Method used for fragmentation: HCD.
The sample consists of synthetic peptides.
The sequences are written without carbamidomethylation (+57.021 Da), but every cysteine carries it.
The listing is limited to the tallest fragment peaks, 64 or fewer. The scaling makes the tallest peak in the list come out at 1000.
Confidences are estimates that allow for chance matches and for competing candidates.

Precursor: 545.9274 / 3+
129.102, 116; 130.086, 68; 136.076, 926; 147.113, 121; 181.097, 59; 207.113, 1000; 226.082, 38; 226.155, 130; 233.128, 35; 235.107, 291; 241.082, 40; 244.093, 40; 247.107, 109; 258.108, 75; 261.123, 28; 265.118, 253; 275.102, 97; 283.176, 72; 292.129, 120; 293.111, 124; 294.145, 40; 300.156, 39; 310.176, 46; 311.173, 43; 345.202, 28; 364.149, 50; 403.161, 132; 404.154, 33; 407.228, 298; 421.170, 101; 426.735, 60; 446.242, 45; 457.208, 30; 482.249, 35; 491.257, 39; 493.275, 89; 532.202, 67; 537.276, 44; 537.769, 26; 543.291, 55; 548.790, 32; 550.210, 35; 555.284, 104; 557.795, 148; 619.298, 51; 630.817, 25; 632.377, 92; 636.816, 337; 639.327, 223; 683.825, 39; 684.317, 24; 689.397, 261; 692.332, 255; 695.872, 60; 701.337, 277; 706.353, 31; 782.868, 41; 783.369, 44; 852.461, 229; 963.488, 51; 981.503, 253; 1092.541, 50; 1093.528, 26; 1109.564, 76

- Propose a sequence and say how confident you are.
  AYEYQEYGPKPYK
Confidence in the match: 0.99

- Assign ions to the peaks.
  y(1)-H2O 129.102, y(1)-NH3 130.086, imm(Y) 136.076, y(1) 147.113, a(2) 207.113, int. PK 226.155, int. PY-CO 233.128, b(2) 235.107, int. QE 258.108, int. PY 261.123, int. YE-CO 265.118, int. YE-H2O 275.102, int. GPK 283.176, int. YQ 292.129, int. YE 293.111, y(2) 310.176, y(6)(2+) 345.202, b(3) 364.149, int. EYQ-H2O 403.161, y(3) 407.228, int. EYQ 421.170, y(7)(2+) 426.735, int. YGPK 446.242, y(8)-H2O(2+) 482.249, y(8)(2+) 491.257, int. EYQE 550.210, y(9)(2+) 555.284, y(5) 632.377, y(10)(2+) 636.816, y(6) 689.397, y(11)-H2O(2+) 692.332, y(11)(2+) 701.337, y(12)(2+) 782.868, y(12)(2+) 13C 783.369, y(7) 852.461, y(8)-H2O 963.488, y(8) 981.503, y(9)-NH3 1092.541, y(9) 1109.564

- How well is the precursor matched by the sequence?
  Theoretical m/z = 545.9278, thus error = -0.8 ppm.

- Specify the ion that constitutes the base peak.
  The peak at m/z 207.113 is a(2): the first 2 residues (AY), charge 1+, minus CO.

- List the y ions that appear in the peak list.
  y1, y2, y3, y5, y6, y7, y8, y9, y10, y11 and y12.

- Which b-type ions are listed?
  b2 and b3.